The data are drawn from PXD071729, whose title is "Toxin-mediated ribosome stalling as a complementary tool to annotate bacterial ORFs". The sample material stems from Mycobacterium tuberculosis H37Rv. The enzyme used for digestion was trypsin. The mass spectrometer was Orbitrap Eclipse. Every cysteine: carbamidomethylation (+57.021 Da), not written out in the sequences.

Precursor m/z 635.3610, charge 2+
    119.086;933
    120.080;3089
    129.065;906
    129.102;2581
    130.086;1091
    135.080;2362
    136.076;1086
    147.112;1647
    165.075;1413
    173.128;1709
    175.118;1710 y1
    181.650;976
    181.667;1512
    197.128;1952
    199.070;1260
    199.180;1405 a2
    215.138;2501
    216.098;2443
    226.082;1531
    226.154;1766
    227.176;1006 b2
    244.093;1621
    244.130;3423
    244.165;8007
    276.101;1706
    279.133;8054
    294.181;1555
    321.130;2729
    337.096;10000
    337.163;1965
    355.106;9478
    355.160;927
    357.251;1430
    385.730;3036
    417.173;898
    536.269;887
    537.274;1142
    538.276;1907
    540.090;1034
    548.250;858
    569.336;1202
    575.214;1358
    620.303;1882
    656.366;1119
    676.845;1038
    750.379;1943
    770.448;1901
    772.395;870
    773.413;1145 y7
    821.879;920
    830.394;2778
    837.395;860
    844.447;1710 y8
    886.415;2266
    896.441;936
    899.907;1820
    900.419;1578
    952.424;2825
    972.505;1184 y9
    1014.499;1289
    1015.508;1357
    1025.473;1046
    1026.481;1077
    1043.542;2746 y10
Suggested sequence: LLAQADVVVADR
Confidence: 90%
Calculated mass: 1268.7089 Da
Precursor error: -1.1 ppm
Matched intensity: 8%
Bond coverage: 5 of 11
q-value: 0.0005
Species: Mycobacterium tuberculosis
Observed mass: 1268.707 Da
Order not fixed by the main ion series: D6-D11